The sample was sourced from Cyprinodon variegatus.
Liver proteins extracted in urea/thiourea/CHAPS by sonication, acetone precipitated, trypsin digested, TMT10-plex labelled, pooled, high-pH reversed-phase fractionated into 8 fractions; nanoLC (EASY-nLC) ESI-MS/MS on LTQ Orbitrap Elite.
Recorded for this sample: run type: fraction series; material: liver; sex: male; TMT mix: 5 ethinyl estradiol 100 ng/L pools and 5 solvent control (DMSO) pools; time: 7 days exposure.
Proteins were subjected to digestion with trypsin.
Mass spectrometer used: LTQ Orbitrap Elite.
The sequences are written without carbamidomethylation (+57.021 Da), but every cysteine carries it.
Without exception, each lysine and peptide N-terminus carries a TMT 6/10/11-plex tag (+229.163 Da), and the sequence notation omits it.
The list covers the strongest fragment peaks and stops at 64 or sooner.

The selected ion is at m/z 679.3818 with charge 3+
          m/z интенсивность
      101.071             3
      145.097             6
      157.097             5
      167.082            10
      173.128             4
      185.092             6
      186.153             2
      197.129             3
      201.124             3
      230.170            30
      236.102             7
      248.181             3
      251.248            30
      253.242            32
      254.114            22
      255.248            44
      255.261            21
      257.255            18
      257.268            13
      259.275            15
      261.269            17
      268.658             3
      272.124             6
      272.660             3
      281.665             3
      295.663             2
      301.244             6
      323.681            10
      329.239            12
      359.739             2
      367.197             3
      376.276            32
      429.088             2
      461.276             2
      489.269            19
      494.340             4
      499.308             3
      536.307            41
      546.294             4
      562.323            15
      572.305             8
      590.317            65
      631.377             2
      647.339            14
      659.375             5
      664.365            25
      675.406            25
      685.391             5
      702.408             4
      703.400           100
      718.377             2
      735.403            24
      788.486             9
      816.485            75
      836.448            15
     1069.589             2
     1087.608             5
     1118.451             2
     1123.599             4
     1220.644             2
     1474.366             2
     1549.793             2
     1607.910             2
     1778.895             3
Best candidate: VCTLLPSSLTAQCK
Match probability: 99%
Alternatives: nothing close
Explained intensity: 69%; Cleavages seen: 12 of 13; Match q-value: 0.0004; Residues whose order the peaks leave open: none
Assigned peaks: imm(Q) at 101.071; int(PS-CO) at 157.097; int(PS-H2O) at 167.082; int(SL-CO) at 173.128; int(PS) at 185.092; int(SL) at 201.124; intact tag at 230.170; int(PSS-H2O) at 254.114; y2++ at 268.658; int(PSS) at 272.124; a1 at 301.244; b1 at 329.239; y1 at 376.276; a2 at 461.276; b2 at 489.269; y2 at 536.307; a3 at 562.323; b3-H2O at 572.305; b3 at 590.317; y3-NH3 at 647.339; y3 at 664.365; a4 at 675.406; b4-H2O at 685.391; b4 at 703.400; y4-NH3 at 718.377; y4 at 735.403; a5 at 788.486; b5 at 816.485; y5 at 836.448; b8-H2O at 1069.589; b8 at 1087.608; y8 at 1123.599; y9 at 1220.644